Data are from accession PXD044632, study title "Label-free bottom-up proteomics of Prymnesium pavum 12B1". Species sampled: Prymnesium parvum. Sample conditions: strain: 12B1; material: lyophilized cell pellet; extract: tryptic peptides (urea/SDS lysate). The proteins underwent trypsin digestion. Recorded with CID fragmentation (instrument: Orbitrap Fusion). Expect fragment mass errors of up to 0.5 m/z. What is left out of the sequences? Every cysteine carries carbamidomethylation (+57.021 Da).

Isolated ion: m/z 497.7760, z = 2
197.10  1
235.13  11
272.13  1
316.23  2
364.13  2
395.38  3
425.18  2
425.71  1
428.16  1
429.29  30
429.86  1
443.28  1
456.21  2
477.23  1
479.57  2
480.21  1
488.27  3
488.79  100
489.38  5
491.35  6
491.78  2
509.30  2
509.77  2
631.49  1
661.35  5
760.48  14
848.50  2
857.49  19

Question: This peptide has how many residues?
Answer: A total of 9 residues.

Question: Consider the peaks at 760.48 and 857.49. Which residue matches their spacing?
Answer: The residue matching the gap of 97.01 is proline (P), residue mass 97.05.

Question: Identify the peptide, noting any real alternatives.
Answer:
1) HPVALLGCK (confidence 99%)

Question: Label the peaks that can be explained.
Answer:
235.13: b_2
316.23: b_3-H2O
364.13: y_3
429.29: y_8++
488.79: p-H2O++
661.35: y_6
760.48: y_7
848.50: b_8
857.49: y_8

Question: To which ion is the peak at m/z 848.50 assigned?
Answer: The peak at m/z 848.50 comes from b_8, that is, the first 8 residues (HPVALLGC), charge 1+.

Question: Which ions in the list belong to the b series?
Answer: b2 and b8.

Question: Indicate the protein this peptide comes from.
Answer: Uncharacterized protein (AB1Y20_020855, A0AB34JUR4), residues 154 to 162 (not unique: other genes encoding it, 1).

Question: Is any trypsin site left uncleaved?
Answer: Count: 0.